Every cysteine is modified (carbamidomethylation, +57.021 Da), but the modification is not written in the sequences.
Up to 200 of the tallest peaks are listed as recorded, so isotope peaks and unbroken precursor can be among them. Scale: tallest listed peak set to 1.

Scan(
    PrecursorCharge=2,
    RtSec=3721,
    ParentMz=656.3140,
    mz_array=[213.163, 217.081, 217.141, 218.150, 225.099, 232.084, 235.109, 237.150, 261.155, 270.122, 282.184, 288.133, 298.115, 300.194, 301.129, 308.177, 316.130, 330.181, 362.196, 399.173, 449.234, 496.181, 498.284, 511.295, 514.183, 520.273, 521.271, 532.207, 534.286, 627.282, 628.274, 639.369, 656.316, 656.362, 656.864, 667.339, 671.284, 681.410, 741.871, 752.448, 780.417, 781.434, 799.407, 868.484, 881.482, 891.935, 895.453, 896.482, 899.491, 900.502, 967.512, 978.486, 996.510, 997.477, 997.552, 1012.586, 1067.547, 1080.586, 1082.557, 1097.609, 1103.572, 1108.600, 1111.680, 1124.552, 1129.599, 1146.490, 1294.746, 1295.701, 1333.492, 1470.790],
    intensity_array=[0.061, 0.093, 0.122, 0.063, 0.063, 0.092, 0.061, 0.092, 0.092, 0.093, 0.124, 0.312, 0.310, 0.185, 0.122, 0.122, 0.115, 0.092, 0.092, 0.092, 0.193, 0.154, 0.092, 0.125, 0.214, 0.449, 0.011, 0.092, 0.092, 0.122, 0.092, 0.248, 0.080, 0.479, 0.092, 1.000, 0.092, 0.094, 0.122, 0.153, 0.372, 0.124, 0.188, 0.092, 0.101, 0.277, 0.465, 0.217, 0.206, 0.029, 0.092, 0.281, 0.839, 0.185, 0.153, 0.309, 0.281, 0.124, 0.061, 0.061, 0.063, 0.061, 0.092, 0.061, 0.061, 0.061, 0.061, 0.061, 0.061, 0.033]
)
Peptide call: EWTDIFASSGAK (very strong, 99%)
Modified residues: none; Theoretical neutral mass: 1310.6143 Da; Precursor neutral mass: 1310.613 Da; Residues whose order the peaks leave open: E1-W2, S8-G10, A11-K12
Explained peaks:
ion	m/z
int TD	217.081
y2	218.150
a2	288.133
b2-H2O	298.115
b2	316.130
b3-H2O	399.173
y5	449.234
y6	520.273
b4	532.207
b5-H2O	627.282
parent++	656.316
y7	667.339
y8	780.417
y9	895.453
y10-H2O	978.486
y10	996.510

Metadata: Taxonomy: Oncorhynchus mykiss. Recorded for this sample: material: posterior intestinal mucosa; treatment: mock exposure (sterile tryptic soya broth); time: 3 days post exposure; extract: FASP tryptic digest. The digesting enzyme was trypsin. Acquisition instrument: TripleTOF 5600.